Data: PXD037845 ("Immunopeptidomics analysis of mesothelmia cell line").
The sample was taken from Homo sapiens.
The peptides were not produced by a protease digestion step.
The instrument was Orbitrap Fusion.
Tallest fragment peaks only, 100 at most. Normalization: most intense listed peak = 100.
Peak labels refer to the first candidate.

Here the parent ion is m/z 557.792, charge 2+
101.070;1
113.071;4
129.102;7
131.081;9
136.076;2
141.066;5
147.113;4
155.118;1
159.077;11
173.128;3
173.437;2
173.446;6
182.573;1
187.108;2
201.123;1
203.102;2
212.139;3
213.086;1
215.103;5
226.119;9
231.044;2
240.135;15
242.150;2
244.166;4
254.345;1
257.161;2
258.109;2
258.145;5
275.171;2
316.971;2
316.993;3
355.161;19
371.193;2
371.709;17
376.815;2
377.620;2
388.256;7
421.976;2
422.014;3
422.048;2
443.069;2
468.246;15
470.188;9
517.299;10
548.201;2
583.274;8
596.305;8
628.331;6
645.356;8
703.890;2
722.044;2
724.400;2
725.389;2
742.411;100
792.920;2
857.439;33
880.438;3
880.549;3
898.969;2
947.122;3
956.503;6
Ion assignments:
147.113  y1 +K
275.171  y2 +Q
388.256  y3 +L
517.299  y4 +E
645.356  y5 +Q
742.411  y6 +P
371.709  y6 2+
857.439  y7 +D
956.503  y8 +V
159.077  b2 +GT
258.145  b3 +V
129.102  y1-H2O
257.161  y2-H2O
628.331  y5-NH3
724.400  y6-H2O
725.389  y6-NH3
141.066  b2-H2O
240.135  b3-H2O
355.161  b4-H2O
131.081  a2
173.128  internal TV-CO
187.108  internal VD-CO
201.123  internal TV
213.086  internal DP
215.103  internal VD
226.119  internal PQ
242.150  internal LQ
258.109  internal QE
371.193  internal QEL
468.246  internal PQEL
470.188  internal DPQE
596.305  internal PQELQ
101.070  imm. Q
Suggested sequence: GTVDPQELQK, probability 99%
Modifications: none; Molecular formula: C47H79N13O18; Calculated monoisotopic mass: 1113.5666 Da; Share of listed intensity explained: 82%; Cleavages seen: 8 of 9; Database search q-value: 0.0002; Source protein: Sorcin (SRI, P30626); Species: Homo sapiens; Neutral mass: 1113.569 Da; Order taken from the database: G1-T2